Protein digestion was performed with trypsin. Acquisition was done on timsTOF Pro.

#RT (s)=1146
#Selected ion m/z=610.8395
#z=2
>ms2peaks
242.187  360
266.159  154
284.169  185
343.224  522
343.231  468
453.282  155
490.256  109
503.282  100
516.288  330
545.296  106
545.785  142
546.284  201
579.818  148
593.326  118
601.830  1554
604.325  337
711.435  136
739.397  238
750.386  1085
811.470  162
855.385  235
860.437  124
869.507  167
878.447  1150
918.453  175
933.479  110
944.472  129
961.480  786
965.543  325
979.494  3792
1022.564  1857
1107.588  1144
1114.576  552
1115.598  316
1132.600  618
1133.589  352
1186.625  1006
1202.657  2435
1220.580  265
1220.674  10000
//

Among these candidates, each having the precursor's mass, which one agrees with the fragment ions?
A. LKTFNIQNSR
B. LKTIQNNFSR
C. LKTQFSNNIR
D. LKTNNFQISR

The answer is LKTQFSNNIR, option C.

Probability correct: 99%
Peak labels: 516.29 = y4+, 750.39 = y6+, 878.45 = y7+, 979.49 = y8+, 490.26 = y8++, 1107.59 = y9+, 242.19 = b2+, 343.23 = b3+, 933.48 = b8+, 860.44 = y7-H2O+, 961.48 = y8-H2O+, 545.30 = y9-H2O++, 545.79 = y9-NH3++, 453.28 = b4-H2O+, 601.83 = precursor-H2O++, 1220.67 = precursor+